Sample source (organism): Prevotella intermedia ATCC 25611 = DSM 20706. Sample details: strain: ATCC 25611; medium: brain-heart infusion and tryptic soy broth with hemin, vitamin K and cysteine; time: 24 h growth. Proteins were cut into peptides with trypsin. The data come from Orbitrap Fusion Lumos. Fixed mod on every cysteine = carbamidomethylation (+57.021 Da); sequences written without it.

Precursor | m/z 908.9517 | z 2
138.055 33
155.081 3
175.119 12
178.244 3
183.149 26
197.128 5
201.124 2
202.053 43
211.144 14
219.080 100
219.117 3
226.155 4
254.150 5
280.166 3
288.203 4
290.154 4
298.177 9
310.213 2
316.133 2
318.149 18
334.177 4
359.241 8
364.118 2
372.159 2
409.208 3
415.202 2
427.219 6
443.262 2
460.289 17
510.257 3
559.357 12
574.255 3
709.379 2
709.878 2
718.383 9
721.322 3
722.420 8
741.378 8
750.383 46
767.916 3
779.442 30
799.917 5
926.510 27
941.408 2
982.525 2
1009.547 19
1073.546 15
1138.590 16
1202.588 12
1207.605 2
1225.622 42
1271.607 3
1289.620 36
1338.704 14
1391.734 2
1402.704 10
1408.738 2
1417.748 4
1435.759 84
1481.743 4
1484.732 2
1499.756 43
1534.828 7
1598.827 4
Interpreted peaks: 175.119 = y1+, 288.203 = y2+, 359.241 = y3+, 460.289 = y4+, 559.357 = y5+, 722.420 = y6+, 779.442 = y7+, 926.510 = y8+, 1073.546 = y9+, 1202.588 = y10+, 1289.620 = y11+, 1402.704 = y12+, 1499.756 = y13+, 750.383 = y13++, 1598.827 = y14+, 799.917 = y14++, 219.080 = b2+, 318.149 = b3+, 415.202 = b4+, 443.262 = y4-NH3+, 1009.547 = y9-CH4SO+, 1138.590 = y10-CH4SO+, 1225.622 = y11-CH4SO+, 1271.607 = y11-H2O+, 1338.704 = y12-CH4SO+, 1435.759 = y13-CH4SO+, 1481.743 = y13-H2O+, 718.383 = y13-CH4SO++, 741.378 = y13-H2O++, 1534.828 = y14-CH4SO+, 767.916 = y14-CH4SO++, 155.081 = b2-CH4SO+, 254.150 = b3-CH4SO+, 290.154 = a3+, 183.149 = internal PL-CO, 197.128 = internal VP, 201.124 = internal LS, 211.144 = internal PL, 280.166 = internal PLS-H2O, 298.177 = internal PLS, 310.213 = internal VPL, 364.118 = internal SEM[Oxidation], 427.219 = internal PLSE, 574.255 = internal PLSEM[Oxidation], 721.322 = internal PLSEM[Oxidation]F
Putative peptide: AM[Oxidation]VPLSEM[Oxidation]FGYVTALR, very strong
Modifications: oxidation on M2 and oxidation on M8
Precursor error: -0.6 ppm
Share of listed intensity explained: 85%
Bonds covered: 14 of 15
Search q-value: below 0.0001
Organism: Prevotella intermedia
Precursor neutral mass: 1815.889 Da
Order not shown by the fragments: A1-M2